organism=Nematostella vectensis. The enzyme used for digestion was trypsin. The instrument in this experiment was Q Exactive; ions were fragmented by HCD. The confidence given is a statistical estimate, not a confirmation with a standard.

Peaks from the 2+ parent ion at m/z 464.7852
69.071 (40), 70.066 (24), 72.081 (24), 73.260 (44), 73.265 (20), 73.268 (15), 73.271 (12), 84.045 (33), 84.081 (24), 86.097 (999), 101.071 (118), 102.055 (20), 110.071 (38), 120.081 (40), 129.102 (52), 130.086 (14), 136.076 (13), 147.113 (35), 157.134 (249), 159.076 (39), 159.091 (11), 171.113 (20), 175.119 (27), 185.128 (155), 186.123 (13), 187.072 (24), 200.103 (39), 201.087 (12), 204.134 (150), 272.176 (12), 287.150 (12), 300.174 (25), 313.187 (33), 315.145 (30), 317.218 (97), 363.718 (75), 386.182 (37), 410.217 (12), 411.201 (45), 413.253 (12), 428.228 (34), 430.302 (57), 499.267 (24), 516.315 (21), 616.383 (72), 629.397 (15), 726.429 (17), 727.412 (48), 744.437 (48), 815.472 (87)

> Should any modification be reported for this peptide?
No modifications to list.

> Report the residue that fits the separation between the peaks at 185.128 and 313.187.
Gap of 128.059 observed, consistent with residue mass 128.059 for glutamine (Q).

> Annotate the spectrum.
147.113: y1, 204.134: y2, 317.218: y3, 430.302: y4, 616.383: y5, 744.437: y6, 815.472: y7, 185.128: b2, 313.187: b3, 499.267: b4, 129.102: y1-H2O, 130.086: y1-NH3, 186.123: y2-H2O, 727.412: y6-NH3, 157.134: a2, 171.113: internal LG, 200.103: internal AQ, 287.150: internal QW-CO, 315.145: internal QW, 386.182: internal AQW, 413.253: internal WLL, 428.228: internal QWL, 84.045: imm Q-NH3, 84.081: imm K-NH3, 86.097: imm L/I, 101.071: imm Q, 159.091: imm W

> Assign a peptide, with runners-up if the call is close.
IAQWLLGK (very strong, 99%)

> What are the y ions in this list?
y1, y2, y3, y4, y5, y6 and y7.

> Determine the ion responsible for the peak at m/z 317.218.
The ion y3 accounts for m/z 317.218: the last 3 residues (LGK), charge 1+.